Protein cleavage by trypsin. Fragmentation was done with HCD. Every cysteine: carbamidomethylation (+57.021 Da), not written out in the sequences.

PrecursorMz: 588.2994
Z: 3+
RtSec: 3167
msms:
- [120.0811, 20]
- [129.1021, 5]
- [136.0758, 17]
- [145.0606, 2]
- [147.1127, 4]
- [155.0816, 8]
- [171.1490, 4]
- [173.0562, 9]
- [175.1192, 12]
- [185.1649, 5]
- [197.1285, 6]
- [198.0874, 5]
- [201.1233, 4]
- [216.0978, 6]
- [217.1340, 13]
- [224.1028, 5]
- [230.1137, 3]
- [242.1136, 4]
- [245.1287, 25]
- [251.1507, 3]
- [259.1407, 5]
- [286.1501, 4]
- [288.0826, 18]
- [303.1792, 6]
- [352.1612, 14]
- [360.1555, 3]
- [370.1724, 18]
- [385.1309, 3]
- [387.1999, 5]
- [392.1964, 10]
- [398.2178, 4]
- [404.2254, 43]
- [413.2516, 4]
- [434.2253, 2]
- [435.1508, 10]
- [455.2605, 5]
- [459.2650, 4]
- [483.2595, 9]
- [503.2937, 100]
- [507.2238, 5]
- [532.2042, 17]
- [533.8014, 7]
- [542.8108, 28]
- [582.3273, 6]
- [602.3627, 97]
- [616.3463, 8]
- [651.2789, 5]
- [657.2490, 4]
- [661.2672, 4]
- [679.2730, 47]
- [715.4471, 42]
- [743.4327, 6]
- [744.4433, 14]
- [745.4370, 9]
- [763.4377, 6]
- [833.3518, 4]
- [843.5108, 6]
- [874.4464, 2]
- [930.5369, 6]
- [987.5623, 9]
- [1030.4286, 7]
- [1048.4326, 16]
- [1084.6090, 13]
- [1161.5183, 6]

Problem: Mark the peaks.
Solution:
120.0811	immonium F
145.0606	a2
155.0816	int(PG)
173.0562	b2
175.1192	y1
198.0874	int(SQ-H2O)
201.1233	int(VT)
216.0978	int(SQ)
217.1340	int(PF-CO)
224.1028	int(PGS-H2O)
230.1137	int(TQ)
242.1136	int(PGS)
245.1287	int(PF)
286.1501	y2-NH3
288.0826	b3
303.1792	y2
360.1555	int(DPF)
370.1724	int(PGSQ)
385.1309	b4
387.1999	y3-NH3
392.1964	int(PFF)
404.2254	y3
413.2516	y7-H2O^2
483.2595	int(PGSQL)
503.2937	y4
507.2238	int(DPFF)
532.2042	b5
533.8014	y10-H2O^2
542.8108	y10^2
582.3273	int(PGSQLV)
602.3627	y5
616.3463	y11^2
651.2789	a6
661.2672	b6-H2O
679.2730	b6
715.4471	y6
833.3518	b8
843.5108	y7
930.5369	y8
987.5623	y9
1030.4286	b10-H2O
1048.4326	b10
1084.6090	y10
1161.5183	b11

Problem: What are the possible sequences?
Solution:
* N(+0.98)GDPFFPGSQLVVTQR, probability 99%

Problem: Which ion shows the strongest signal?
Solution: m/z 503.2937: y4, the last 4 residues (VTQR), charge 1+.

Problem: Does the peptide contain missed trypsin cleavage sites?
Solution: Zero missed sites.

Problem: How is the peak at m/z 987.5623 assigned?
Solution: The m/z 987.5623 peak is y9, meaning the last 9 residues (GSQLVVTQR), charge 1+.